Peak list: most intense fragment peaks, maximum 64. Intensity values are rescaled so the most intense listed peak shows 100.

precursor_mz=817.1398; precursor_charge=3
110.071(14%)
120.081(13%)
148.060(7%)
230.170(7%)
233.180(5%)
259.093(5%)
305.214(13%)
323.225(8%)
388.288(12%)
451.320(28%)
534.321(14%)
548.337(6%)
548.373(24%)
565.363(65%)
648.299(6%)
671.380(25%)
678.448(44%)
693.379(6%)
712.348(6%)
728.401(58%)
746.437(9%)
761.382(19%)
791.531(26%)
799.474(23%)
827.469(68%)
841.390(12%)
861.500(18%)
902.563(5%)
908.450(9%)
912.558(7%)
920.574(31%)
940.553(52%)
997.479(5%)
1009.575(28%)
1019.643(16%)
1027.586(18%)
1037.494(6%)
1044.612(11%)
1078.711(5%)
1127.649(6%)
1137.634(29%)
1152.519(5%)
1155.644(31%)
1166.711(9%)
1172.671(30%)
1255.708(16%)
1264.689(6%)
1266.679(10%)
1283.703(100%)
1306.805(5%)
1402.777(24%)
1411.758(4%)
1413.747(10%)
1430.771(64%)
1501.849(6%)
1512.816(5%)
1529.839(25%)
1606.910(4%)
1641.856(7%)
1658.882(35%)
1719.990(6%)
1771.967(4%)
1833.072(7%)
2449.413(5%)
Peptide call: [+304.2071]-TQHGVLSQQFVELINK[+304.2071] [secure, 99%]
Modifications: a TMTpro tag on the N-terminus and a TMTpro tag on K16
Error: -0.4 ppm
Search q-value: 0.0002
Protein match: Syntaxin-4 (Stx4, Q08850)
Organism: Rattus norvegicus
Order not fixed by the main ion series: T1-Q2
Marked peaks:
1283.703 b9
827.469 b5
565.363 y2
1430.771 b10
728.401 b4
940.553 b6
678.448 y3
1658.882 b12
1155.644 b8
920.574 y5
1137.634 b8-H2O
451.320 y1
1009.575 b7-H2O
791.531 y4
671.380 b3
1529.839 b11
1402.777 a10
799.474 a5
1027.586 b7
1019.643 y6
1255.708 a9
110.071 imm(H)
534.321 b2
120.081 imm(F)
305.214 whole tag
1266.679 b9-NH3
1413.747 b10-NH3
1166.711 y7
1641.856 b12-NH3
912.558 a6
1501.849 a11
1127.649 a8
548.337 y2-NH3
1512.816 b11-NH3
2449.413 precursor
902.563 y5-H2O
1771.967 b13

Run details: The sample under study is from Rattus norvegicus. Sample conditions: material: hippocampus; time: aged (70 weeks old at start); tmt mix: ethanol gavage and water gavage rats; fraction: 11. Digestion was done with trypsin. Recorded on Q Exactive HF.